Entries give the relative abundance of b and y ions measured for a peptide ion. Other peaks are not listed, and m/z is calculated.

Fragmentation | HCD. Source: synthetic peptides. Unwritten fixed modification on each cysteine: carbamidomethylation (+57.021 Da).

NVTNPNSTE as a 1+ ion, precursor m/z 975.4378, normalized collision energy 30
[
214.119;0.210 b2
249.108;0.030 y2
315.166;0.040 b3
429.209;0.060 b4
450.183;0.030 y4
526.262;0.030 b5
547.236;1.000 y5
661.279;0.100 y6
828.385;0.030 b8
]

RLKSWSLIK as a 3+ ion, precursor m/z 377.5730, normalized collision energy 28
[
147.113;1.000 y1
243.163;0.311 b4²⁺
260.197;0.459 y2
270.192;0.324 b2
336.203;0.216 b5²⁺
373.281;0.135 y3
379.719;0.108 b6²⁺
398.287;0.635 b3
431.263;0.027 y7²⁺
436.261;0.297 b7²⁺
460.313;0.892 y4
485.319;0.149 b4
492.803;0.095 b8²⁺
646.392;0.270 y5
671.399;0.135 b5
733.424;0.176 y6
758.431;0.135 b6
871.515;0.581 b7
]

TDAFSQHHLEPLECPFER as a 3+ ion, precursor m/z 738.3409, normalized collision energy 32
[
175.119;0.170 y1
217.082;0.800 b2
226.119;0.020 y3²⁺
274.645;0.040 y4²⁺
288.119;0.430 b3
304.162;0.020 y2
354.660;0.060 y5²⁺
435.187;0.020 b4
451.230;0.020 y3
462.702;0.050 b8²⁺
475.724;0.110 y7²⁺
519.244;0.090 b9²⁺
524.250;0.380 y8²⁺
548.283;0.390 y4
583.765;0.220 b10²⁺
632.291;0.100 b11²⁺
645.313;0.030 y10²⁺
650.278;0.020 b6
688.833;0.030 b12²⁺
708.313;0.480 y5
713.843;0.100 y11²⁺
753.355;0.030 b13²⁺
782.372;0.170 y12²⁺
787.337;0.060 b7
837.356;0.470 y6
846.402;0.040 y13²⁺
889.918;0.280 y14²⁺
924.396;0.130 b8
950.440;0.310 y7
963.452;0.270 y15²⁺
998.970;0.250 y16²⁺
1037.480;0.080 b9
1047.493;1.000 y8
1056.484;0.100 y17²⁺
1166.522;0.190 b10
1176.535;0.260 y9
1289.620;0.230 y10
1426.678;0.130 y11
]

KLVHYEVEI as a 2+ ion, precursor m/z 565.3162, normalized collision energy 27
[
132.102;0.400 y1
242.186;0.030 b2
261.145;0.150 y2
341.255;0.090 b3
360.213;0.060 y3
385.713;0.340 b6²⁺
435.248;0.450 b7²⁺
478.314;0.260 b4
489.255;0.010 y4
499.769;1.000 b8²⁺
641.377;0.120 b5
652.319;0.030 y5
770.420;0.400 b6
789.378;0.110 y6
869.488;0.780 b7
888.446;0.040 y7
998.531;0.630 b8
1001.530;0.040 y8
]

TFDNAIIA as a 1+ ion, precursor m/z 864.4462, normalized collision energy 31
[
203.139;0.030 y2
249.123;0.160 b2
364.150;0.170 b3
478.193;0.130 b4
549.230;1.000 b5
662.314;0.170 b6
]

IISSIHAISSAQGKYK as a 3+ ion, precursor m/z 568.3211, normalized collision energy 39
[
147.113;0.786 y1
227.175;0.476 b2
310.176;0.738 y2
391.214;0.131 y7²⁺
438.271;0.095 y3
495.293;0.524 y4
595.320;0.917 y11²⁺
623.351;0.190 y5
694.388;0.214 y6
697.394;0.083 b14²⁺
738.894;0.310 y14²⁺
781.420;0.322 y7
795.436;0.226 y15²⁺
868.452;1.000 y8
981.536;0.762 y9
1052.573;0.940 y10
1189.632;0.274 y11
]

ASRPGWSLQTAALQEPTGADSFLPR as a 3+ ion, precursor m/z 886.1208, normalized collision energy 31
[
175.119;0.090 y1
272.172;0.170 y2
315.178;0.090 b3
385.256;0.050 y3
492.257;0.050 b9²⁺
530.775;0.130 y10²⁺
532.324;0.030 y4
542.780;0.080 b10²⁺
578.299;0.130 b11²⁺
613.817;0.210 b12²⁺
619.356;0.270 y5
655.331;0.070 b6
670.359;0.040 b13²⁺
734.383;0.140 y6
742.363;0.070 b7
805.420;0.050 y7
855.447;0.090 b8
862.442;0.160 y8
963.489;0.160 y9
983.506;0.130 b9
1060.542;1.000 y10
1084.553;0.060 b10
1155.591;0.090 b11
1171.592;0.060 y22²⁺
1189.585;0.260 y11
1226.628;0.250 b12
1317.643;0.170 y12
1339.712;0.150 b13
1430.727;0.030 y13
1467.770;0.050 b14
1501.765;0.050 y14
1596.813;0.090 b15
]

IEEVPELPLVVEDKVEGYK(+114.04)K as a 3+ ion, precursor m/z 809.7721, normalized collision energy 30
[
147.113;0.010 y1
243.134;0.460 b2
372.177;0.540 b3
389.251;0.050 y2
471.245;0.080 b4
552.314;0.020 y3
568.298;0.020 b5
609.336;0.060 y4
654.843;0.010 y10²⁺
697.340;0.010 b6
704.378;0.030 y11²⁺
738.378;0.050 y5
760.920;0.010 y12²⁺
809.446;0.520 y13²⁺
837.446;0.040 y6
865.988;0.150 y14²⁺
930.509;0.040 y15²⁺
965.541;0.050 y7
979.036;1.000 y16²⁺
1028.570;0.070 y17²⁺
1080.568;0.040 y8
1093.091;0.050 y18²⁺
1157.612;0.010 y19²⁺
1209.611;0.070 y9
1308.679;0.100 y10
1407.748;0.040 y11
1520.832;0.010 y12
1617.885;0.080 y13
]

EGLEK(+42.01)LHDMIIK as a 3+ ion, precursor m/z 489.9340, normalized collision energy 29
[
147.113;0.310 y1
187.071;0.010 b2
260.197;0.180 y2
300.155;0.110 b3
373.281;0.030 y3
378.707;0.240 y6²⁺
435.249;0.450 y7²⁺
504.321;0.080 y4
520.302;1.000 y8²⁺
584.823;0.800 y9²⁺
619.348;0.190 y5
641.365;0.170 y10²⁺
669.876;0.130 y11²⁺
756.407;0.260 y6
869.491;0.140 y7
1039.597;0.030 y8
]

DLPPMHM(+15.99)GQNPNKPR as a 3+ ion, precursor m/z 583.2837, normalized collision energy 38
[
175.119;0.233 y1
229.118;0.167 b2
272.172;0.489 y2
306.185;0.456 y5²⁺
363.206;0.056 y6²⁺
400.267;0.200 y3
514.310;0.256 y4
529.264;0.089 y9²⁺
597.793;0.278 y10²⁺
611.362;1.000 y5
663.314;0.167 y11²⁺
711.840;0.489 y12²⁺
725.405;0.355 y6
760.366;0.511 y13²⁺
910.485;0.400 y8
1057.521;0.111 y9
1325.620;0.044 y11
]

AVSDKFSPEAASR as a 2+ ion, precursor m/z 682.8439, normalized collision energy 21
[
171.113;0.110 b2
175.119;0.030 y1
258.145;0.060 b3
262.151;0.050 y2
333.188;0.040 y3
373.172;0.180 b4
404.225;0.200 y4
496.762;0.430 y9²⁺
501.267;0.340 b5
552.272;0.030 b11²⁺
554.275;0.130 y10²⁺
597.791;0.990 y11²⁺
630.321;0.610 y6
647.325;0.090 y12²⁺
648.335;0.480 b6
717.353;0.810 y7
735.367;0.340 b7
864.421;1.000 y8
961.463;0.100 b9
992.516;0.120 y9
1103.537;0.040 b11
1107.543;0.040 y10
1190.569;0.050 b12
1194.575;0.110 y11
]

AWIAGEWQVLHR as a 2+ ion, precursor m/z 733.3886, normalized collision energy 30
[
175.119;0.130 y1
258.124;1.000 b2
312.178;0.120 y2
371.208;0.230 b3
425.262;0.140 y3
442.245;0.050 b4
512.770;0.060 y8²⁺
524.330;0.100 y4
548.288;0.190 y9²⁺
604.830;0.200 y10²⁺
628.309;0.040 b6
652.389;0.140 y5
697.870;0.040 y11²⁺
838.468;0.300 y6
942.447;0.010 b8
967.511;0.110 y7
1024.532;0.690 y8
1041.515;0.030 b9
1095.569;0.920 y9
1208.653;0.350 y10
]